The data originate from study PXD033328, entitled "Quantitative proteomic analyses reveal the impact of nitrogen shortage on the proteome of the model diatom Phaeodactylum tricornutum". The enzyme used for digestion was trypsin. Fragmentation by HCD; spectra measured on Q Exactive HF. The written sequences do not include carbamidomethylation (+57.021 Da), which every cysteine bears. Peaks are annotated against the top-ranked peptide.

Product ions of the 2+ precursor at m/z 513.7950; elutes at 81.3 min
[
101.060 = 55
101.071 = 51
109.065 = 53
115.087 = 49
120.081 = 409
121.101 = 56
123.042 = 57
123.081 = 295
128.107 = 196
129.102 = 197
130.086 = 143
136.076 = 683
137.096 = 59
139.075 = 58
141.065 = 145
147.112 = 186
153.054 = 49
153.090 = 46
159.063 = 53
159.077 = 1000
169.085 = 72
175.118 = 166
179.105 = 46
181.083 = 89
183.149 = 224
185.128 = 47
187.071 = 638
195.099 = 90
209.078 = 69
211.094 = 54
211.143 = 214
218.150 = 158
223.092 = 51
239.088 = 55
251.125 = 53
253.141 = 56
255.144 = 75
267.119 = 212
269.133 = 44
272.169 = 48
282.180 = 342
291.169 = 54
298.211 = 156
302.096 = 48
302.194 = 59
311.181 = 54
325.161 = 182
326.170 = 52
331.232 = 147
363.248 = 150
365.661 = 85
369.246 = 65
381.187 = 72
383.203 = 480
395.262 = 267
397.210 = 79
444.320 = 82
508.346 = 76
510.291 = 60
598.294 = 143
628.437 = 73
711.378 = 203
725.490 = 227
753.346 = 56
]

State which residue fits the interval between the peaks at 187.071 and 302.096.
Observed difference: 115.025. Matching residue: aspartate (D). Residue mass: 115.027.

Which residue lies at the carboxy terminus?
Residue: lysine (K).

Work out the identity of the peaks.
147.11	y1 +K
218.15	y2 +A
331.23	y3 +L
444.32	y4 +L
628.44	y6 +LA
725.49	y7 +P
363.25	y7(2+)
187.07	b2 +DA
302.10	b3 +D
129.10	y1-H2O
130.09	y1-NH3
159.08	a2
282.18	int PLA
298.21	int LAL
326.17	int DPL
369.25	int ALLA
395.26	int PLAL
397.21	int ADPL
508.35	int PLALL

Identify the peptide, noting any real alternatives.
{"DADPLALLAK": "99%"}

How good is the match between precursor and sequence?
The error is -0.3 ppm, given a calculated m/z of 513.7951.

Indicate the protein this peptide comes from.
Uncharacterized protein (PHATRDRAFT_50435, B7GE42), residues 134 to 143.